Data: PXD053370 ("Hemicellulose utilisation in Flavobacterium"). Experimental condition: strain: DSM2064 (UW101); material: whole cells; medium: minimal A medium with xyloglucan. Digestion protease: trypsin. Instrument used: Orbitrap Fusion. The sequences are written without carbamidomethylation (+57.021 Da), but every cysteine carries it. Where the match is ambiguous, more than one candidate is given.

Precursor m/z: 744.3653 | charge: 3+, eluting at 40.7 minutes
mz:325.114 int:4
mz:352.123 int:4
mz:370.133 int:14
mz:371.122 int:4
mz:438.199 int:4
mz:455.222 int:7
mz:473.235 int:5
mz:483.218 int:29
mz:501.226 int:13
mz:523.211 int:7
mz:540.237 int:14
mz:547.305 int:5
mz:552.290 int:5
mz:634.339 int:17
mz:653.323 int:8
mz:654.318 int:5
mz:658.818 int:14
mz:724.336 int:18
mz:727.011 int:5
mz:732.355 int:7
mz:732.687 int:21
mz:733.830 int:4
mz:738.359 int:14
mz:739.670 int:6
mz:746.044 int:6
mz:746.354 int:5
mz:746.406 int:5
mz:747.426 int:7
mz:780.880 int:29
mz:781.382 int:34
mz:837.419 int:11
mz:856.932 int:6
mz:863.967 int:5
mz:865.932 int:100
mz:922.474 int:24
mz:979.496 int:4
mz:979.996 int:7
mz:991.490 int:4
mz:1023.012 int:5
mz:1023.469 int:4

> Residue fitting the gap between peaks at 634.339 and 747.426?
Observed difference: 113.087. Matching residue: leucine or isoleucine (L/I). Residue mass: 113.084.

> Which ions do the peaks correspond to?
547.31 y5; 634.34 y6; 747.43 y7; 991.49 y9; 658.82 y12 2+; 724.34 y13 2+; 780.88 y14 2+; 837.42 y15 2+; 865.93 y16 2+; 922.47 y17 2+; 979.50 y18 2+; 1023.01 y19 2+; 501.23 b5; 856.93 y16-H2O 2+; 370.13 b4-H2O; 371.12 b4-NH3; 483.22 b5-H2O; 540.24 b6-H2O; 653.32 b7-H2O; 733.83 b14-H2O 2+; 473.24 a5; 738.36 parent-H2O 3+; 781.38 y14 2+ isotope; 980.00 y18 2+ isotope

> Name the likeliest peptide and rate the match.
  EGSNLGLLMHSTDELSAELSK | almost certain, 99%

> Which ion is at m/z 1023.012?
The ion observed at m/z 1023.012 is y19 2+. It represents the last 19 residues (SNLGLLMHSTDELSAELSK), charge 2+.